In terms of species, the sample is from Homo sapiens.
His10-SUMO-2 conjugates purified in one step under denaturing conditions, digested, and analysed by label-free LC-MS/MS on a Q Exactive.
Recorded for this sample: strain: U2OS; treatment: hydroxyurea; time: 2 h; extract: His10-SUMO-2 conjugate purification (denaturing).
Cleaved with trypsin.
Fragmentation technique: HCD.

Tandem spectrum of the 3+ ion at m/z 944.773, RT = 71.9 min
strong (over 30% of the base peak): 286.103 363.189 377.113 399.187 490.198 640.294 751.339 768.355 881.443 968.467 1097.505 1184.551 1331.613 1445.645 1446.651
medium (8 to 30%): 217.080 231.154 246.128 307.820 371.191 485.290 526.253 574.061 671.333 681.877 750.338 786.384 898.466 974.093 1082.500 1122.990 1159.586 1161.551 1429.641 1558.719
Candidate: TDC(cam)LPVSSTAQNINFSESIQNYTDK
Conf.: 0.99
Modifications: carbamidomethylation on C3 | Share of listed intensity explained: 70%
Peak annotations:
217.080,b2
363.189,y3
371.191,int(PVSS)
377.113,b3
490.198,b4
526.253,y4
640.294,y5
750.338,y6-18
751.339,y6-17
768.355,y6
881.443,y7
968.467,y8
1097.505,y9
1184.551,y10
1331.613,y11
1445.645,y12
1446.651,y12 isotope
1558.719,y13